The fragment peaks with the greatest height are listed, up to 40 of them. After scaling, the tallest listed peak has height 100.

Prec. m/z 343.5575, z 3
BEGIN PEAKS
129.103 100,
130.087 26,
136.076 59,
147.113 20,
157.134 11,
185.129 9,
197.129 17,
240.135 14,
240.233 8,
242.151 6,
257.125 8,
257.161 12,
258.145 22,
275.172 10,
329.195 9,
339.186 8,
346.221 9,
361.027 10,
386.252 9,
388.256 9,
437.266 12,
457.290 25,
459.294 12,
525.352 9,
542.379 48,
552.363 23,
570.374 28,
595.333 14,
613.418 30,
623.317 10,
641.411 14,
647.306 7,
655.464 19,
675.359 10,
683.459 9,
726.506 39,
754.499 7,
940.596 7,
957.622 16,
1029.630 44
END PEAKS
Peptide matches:
* ATRKLALQK (prob. 0.99)
Modified residues: none
Explained intensity: 61%
Cleavages seen: 7 of 8
From protein: DnaJ homolog subfamily A member 1 (DNAJA1, P31689)
Protein positions: 122-130
Protein's organism: Homo sapiens
Observed mass: 1027.651 Da
Order taken from the database: T2-R3
Assignments:
y1-H2O 129.103
a5 542.379
a7 726.506
a6 613.418
b5 570.374
y1-NH3 130.087
b4 457.290
b5-H2O 552.363
y2-NH3 258.145
y1 147.113
y8 957.622
b6 641.411
y4 459.294
y2-H2O 257.161
y2 275.172
internal-TRK 386.252
b3 329.195
y3 388.256
y8-NH3 940.596
b7 754.499

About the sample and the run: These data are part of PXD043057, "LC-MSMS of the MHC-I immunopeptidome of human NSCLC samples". Taxonomy: Homo sapiens. Experimental condition: material: lung tumor tissue; clinical group: non-small cell lung carcinoma; extract: MHC class I immunoprecipitation (W6/32), eluted peptides. The workflow contained no protease digestion step. Data were collected on orbitrap.